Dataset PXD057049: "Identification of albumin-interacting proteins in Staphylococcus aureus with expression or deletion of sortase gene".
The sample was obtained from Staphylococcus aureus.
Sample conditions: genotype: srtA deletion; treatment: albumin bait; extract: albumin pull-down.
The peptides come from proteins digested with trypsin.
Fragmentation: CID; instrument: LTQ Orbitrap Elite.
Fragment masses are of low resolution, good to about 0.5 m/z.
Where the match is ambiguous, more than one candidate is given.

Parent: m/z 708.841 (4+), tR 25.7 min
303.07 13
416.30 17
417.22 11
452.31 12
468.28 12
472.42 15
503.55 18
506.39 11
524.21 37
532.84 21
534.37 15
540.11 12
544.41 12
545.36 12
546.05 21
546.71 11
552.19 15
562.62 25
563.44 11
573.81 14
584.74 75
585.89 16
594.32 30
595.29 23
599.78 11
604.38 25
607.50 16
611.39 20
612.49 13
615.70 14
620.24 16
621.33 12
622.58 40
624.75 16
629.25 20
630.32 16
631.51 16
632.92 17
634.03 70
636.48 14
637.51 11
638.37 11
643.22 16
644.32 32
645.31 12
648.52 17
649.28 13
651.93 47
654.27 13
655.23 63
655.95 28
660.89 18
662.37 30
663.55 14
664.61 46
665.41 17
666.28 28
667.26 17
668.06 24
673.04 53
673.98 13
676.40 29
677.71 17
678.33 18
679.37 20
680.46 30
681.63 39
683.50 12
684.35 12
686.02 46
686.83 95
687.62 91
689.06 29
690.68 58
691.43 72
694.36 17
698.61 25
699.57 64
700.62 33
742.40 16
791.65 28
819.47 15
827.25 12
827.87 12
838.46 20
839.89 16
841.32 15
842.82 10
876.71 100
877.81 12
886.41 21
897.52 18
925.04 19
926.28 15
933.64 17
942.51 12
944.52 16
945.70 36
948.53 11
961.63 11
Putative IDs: none found
Precursor neutral mass: 2831.335 Da